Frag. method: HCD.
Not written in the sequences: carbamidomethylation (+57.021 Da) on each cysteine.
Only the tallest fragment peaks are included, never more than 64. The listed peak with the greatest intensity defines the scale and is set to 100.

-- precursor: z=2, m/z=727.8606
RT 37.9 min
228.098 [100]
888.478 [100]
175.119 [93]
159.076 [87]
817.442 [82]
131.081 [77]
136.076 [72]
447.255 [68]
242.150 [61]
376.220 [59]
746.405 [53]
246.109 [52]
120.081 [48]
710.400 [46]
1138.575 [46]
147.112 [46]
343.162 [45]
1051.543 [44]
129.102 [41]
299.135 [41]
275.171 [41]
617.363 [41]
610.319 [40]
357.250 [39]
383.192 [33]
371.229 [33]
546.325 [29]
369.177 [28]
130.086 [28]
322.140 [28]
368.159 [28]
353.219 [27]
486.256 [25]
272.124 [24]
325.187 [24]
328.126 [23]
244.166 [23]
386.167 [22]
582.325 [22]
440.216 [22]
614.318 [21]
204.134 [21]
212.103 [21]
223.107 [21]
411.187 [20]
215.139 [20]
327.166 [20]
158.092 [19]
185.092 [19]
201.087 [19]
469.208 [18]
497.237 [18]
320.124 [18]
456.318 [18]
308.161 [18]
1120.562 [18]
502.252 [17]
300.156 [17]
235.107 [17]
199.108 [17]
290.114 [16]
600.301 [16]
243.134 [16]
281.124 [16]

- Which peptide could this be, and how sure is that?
  SASASYAAEAVATGAK
Estimated probability: 0.99

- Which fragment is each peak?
  147.11  y1
275.17  y3
376.22  y4
447.26  y5
546.33  y6
617.36  y7
746.41  y8
817.44  y9
888.48  y10
1051.54  y11
1138.58  y12
159.08  b2
246.11  b3
129.10  y1-H2O
130.09  y1-NH3
1120.56  y12-H2O
228.10  b3-H2O
299.14  b4-H2O
386.17  b5-H2O
131.08  a2
201.09  AE internal
235.11  YA internal
242.15  AVA internal
272.12  AAE internal
300.16  EAV internal
322.14  ASY internal
343.16  AAEA internal
136.08  immonium Y

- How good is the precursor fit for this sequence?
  +1.2 ppm, based on a calculated m/z of 727.8597.